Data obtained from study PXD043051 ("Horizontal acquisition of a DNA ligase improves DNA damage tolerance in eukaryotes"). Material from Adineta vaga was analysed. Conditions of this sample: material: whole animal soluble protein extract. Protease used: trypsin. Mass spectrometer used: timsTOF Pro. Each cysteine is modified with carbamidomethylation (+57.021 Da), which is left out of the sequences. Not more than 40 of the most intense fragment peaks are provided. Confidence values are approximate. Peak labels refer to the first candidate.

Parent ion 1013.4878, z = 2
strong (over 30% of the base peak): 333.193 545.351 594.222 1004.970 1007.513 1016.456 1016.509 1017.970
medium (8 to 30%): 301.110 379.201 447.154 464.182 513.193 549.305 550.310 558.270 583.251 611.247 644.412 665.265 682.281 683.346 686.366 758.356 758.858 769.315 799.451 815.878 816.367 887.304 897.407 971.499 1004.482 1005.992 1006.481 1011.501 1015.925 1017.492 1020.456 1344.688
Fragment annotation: y2 (333.193), y4 (545.351), y5 (644.412), y12 (1344.688), b3 (301.110), b4 (464.182), b5 (611.247), b6 (682.281), b7 (769.315), b4-NH3 (447.154), b5-NH3 (594.222), b6-NH3 (665.265), a5 (583.251), precursor-H2O^2+ (1004.482), precursor-NH3^2+ (1004.970)
Possible identities:
* QGDYFASGGQDQQVLVWK, very likely, 90%
Modifications: none | Formula: C91H132N24O29 | Mass error: +0.9 ppm | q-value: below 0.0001